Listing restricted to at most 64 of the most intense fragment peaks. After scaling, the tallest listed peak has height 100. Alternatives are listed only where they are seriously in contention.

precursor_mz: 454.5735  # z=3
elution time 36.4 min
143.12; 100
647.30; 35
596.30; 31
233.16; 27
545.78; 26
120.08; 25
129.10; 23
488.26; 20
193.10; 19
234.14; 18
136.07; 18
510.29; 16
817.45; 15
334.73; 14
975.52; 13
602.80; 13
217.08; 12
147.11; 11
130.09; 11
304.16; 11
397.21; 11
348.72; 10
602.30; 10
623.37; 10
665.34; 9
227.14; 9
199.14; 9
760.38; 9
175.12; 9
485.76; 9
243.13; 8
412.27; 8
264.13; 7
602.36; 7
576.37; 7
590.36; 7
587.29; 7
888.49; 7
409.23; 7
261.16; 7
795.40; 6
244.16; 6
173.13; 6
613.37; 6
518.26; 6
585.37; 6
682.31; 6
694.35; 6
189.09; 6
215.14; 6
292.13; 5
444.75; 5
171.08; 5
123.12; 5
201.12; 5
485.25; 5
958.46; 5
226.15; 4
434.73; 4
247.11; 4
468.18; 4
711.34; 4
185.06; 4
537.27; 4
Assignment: (+57.02)-ITDSAGHILYSK
Match confidence: fairly confident
PTMs: carbamidomethylation on the N-terminus | Molecular formula: C60H96N16O20 | Calculated mass: 1360.6987 Da | Backbone bonds with an ion: 10 of 11 | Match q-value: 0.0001 | Source protein: Transmembrane emp24 domain-containing protein 10 (TMED10, P49755) | Protein positions: 76-87 | Residues whose order the peaks leave open: G6-H7
Assignments:
143.12; 100 (a1)
647.30; 35 (none)
596.30; 31 (y11^2+)
233.16; 27 (none)
545.78; 26 (y10^2+)
120.08; 25 (none)
129.10; 23 (y1-H2O)
488.26; 20 (y9^2+)
193.10; 19 (none)
234.14; 18 (y2)
136.07; 18 (Y immonium)
510.29; 16 (y4)
817.45; 15 (y7)
334.73; 14 (none)
975.52; 13 (y9)
602.80; 13 (none)
217.08; 12 (TD internal)
147.11; 11 (y1)
130.09; 11 (y1-NH3)
304.16; 11 (none)
397.21; 11 (y3)
348.72; 10 (none)
602.30; 10 (none)
623.37; 10 (y5)
665.34; 9 (none)
227.14; 9 (none)
199.14; 9 (none)
760.38; 9 (none)
175.12; 9 (none)
485.76; 9 (none)
243.13; 8 (none)
412.27; 8 (none)
264.13; 7 (none)
602.36; 7 (none)
576.37; 7 (none)
590.36; 7 (none)
587.29; 7 (y11-H2O^2+)
888.49; 7 (y8)
409.23; 7 (y7^2+)
261.16; 7 (none)
795.40; 6 (none)
244.16; 6 (a2)
173.13; 6 (none)
613.37; 6 (none)
518.26; 6 (none)
585.37; 6 (none)
682.31; 6 (none)
694.35; 6 (none)
189.09; 6 (TD-CO internal)
215.14; 6 (none)
292.13; 5 (none)
444.75; 5 (y8^2+)
171.08; 5 (none)
123.12; 5 (none)
201.12; 5 (none)
485.25; 5 (none)
958.46; 5 (none)
226.15; 4 (none)
434.73; 4 (none)
247.11; 4 (none)
468.18; 4 (none)
711.34; 4 (none)
185.06; 4 (none)
537.27; 4 (none)

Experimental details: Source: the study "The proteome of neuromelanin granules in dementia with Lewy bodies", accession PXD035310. Sampled organism(s): Homo sapiens. The peptides come from proteins digested with trypsin. Instrument: Orbitrap Fusion Lumos (fragmentation by HCD).